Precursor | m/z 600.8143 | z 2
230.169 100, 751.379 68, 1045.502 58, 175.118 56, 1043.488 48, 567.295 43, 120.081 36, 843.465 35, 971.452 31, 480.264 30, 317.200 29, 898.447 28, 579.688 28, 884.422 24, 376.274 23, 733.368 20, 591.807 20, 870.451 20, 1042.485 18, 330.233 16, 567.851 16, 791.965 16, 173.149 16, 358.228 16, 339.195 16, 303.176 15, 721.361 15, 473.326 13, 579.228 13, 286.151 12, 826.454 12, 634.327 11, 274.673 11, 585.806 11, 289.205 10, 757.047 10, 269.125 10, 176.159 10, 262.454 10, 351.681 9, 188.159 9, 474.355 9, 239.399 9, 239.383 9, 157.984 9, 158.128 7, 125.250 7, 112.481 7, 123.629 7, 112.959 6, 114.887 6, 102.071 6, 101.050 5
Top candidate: [TMT6plex]-SYSPSFQR - almost certain, 99%
Modified residues: a TMT 6/10/11-plex tag on the N-terminus
Molecular formula: C51[13C]4H82N13[15N]O16
Calculated mass: 1199.6138 Da
Error: +0.2 ppm
Share of listed intensity explained: 50%
Backbone bonds with an ion: 6 of 7
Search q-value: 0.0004
Annotated peaks:
175.118	y1
303.176	y2
634.327	y5
721.361	y6
884.422	y7
317.200	b1
480.264	b2
567.295	b3
751.379	b5
898.447	b6
286.151	y2-NH3
733.368	b5-H2O
289.205	a1
870.451	a6
591.807	prec-H2O^2+
120.081	imm(F)
230.169	cleaved tag

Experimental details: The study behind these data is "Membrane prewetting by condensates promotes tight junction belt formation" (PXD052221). This one is from Canis lupus familiaris. Sample details: strain: MDCK-II. The peptides result from digestion with trypsin. Spectrometer: Orbitrap Fusion Lumos.